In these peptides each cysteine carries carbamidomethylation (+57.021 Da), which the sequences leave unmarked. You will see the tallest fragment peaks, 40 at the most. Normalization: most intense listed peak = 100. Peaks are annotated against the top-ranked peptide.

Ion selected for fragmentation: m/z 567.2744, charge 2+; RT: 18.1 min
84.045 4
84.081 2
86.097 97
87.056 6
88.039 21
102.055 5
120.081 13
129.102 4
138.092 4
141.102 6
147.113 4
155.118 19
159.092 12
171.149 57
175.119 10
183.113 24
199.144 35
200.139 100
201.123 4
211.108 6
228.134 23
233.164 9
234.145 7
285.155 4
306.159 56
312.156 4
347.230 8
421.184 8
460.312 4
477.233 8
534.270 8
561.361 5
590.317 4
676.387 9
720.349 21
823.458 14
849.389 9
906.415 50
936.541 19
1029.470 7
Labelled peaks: 175.119 = y1 +R; 306.159 = y2 +M; 421.184 = y3 +D; 534.270 = y4 +L; 720.349 = y5 +W; 849.389 = y6 +E; 906.415 = y7 +G; 228.134 = b2 +NL; 285.155 = b3 +G; 211.108 = b2-17; 87.056 = a1; 200.139 = a2; 84.045 = Imm-E-18; 86.097 = Imm-L/I; 88.039 = Imm-D; 102.055 = Imm-E; 159.092 = Imm-W
Top hit: NLGEWLDMR
Chance of being right: 0.99
Competing matches: nothing close
Molecular formula: C49H76N14O15S
Monoisotopic mass: 1132.5335 Da
Explained intensity: 62%
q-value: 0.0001
Precursor neutral mass: 1132.534 Da
Residues the ladder does not order: N1-L2
Probably co-isolated: VVLFDTLISK, 2+, precursor 567.84. Ions: 147.113 = y1; 199.144 = b2; 234.145 = y2; 347.230 = y3; 460.312 = y4; 561.361 = y5; 676.387 = y6; 823.458 = y7; 936.541 = y8

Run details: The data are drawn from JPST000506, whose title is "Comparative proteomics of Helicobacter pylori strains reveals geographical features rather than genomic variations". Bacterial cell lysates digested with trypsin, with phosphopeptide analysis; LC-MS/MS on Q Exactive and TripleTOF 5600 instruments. Recorded for this sample: organism: Helicobacter pylori. Protease: trypsin.